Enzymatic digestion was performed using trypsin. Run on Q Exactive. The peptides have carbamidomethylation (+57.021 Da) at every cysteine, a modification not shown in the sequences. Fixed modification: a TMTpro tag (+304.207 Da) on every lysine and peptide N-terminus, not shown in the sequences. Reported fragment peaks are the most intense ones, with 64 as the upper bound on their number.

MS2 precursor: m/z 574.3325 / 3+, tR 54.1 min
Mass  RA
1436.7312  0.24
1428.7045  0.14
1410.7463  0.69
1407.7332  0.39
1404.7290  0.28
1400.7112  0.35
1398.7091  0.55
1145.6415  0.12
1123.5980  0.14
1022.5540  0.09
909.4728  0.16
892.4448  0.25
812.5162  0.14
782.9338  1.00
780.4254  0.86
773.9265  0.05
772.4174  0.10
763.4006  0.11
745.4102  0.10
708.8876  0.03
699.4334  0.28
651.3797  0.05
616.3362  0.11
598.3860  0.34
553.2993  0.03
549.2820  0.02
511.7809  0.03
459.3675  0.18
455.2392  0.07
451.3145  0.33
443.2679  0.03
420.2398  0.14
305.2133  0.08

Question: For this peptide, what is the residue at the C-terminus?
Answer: K (lysine).

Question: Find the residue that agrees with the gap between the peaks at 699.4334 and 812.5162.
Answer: The two peaks differ by 113.0828; this matches leucine or isoleucine (L/I), residue mass 113.0841.

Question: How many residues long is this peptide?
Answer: Length: 9 residues.

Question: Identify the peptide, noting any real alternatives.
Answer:
* DRGFELTFK - 99%

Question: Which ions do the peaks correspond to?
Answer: y1 451.3145; y2 598.3860; y3 699.4334; y4 812.5162; y7 1145.6415; y8²⁺ 651.3797; b1 420.2398; b4 780.4254; b5 909.4728; b5²⁺ 455.2392; b6 1022.5540; b6²⁺ 511.7809; b7 1123.5980; b3-NH3 616.3362; b4-NH3 763.4006; b5-NH3 892.4448; b7-H2O²⁺ 553.2993; tag ion 305.2133

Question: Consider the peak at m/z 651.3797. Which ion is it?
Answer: The identity of the m/z 651.3797 peak is y8²⁺: the last 8 residues (RGFELTFK), charge 2+.

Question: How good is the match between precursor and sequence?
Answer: The error is -2.8 ppm relative to the theoretical m/z of 574.3341.

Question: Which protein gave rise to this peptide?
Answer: Dolichyl-diphosphooligosaccharide--protein glycosyltransferase 48 kDa subunit (DDOST, P39656), residues 69 to 77.

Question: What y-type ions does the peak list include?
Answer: y1, y2, y3, y4, y7 and y8.